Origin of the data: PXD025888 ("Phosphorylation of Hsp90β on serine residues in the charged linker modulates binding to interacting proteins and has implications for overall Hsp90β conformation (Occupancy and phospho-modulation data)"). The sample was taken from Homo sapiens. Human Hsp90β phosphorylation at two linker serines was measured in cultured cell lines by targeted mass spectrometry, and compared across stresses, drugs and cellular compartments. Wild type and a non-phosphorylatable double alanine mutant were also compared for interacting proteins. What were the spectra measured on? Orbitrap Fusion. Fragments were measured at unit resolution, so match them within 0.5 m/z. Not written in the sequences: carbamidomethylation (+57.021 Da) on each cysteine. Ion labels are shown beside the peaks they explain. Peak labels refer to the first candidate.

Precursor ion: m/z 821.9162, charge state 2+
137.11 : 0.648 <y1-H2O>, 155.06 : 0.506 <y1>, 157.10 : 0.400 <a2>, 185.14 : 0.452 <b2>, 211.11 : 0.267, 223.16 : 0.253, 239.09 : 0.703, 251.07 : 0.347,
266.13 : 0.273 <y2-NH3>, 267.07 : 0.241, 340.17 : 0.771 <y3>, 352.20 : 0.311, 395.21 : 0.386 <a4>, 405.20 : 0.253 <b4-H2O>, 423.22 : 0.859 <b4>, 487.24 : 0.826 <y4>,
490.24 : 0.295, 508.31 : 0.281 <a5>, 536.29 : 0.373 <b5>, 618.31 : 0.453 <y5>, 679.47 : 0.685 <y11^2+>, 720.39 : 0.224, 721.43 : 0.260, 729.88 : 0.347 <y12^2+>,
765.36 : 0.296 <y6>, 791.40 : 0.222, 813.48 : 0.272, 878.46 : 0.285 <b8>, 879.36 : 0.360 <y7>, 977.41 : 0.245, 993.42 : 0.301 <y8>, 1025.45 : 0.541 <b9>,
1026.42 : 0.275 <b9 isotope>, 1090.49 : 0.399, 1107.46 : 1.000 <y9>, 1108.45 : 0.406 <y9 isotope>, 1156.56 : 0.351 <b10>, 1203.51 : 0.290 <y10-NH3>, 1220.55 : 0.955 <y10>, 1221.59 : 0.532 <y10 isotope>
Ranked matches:
#1 AITHLNNNFMFGQK(+8.01)	99%
Bonds covered: 11 of 13 | Precursor neutral mass: 1641.818 Da | Order not fixed by the main ion series: A1-I2, G12-Q13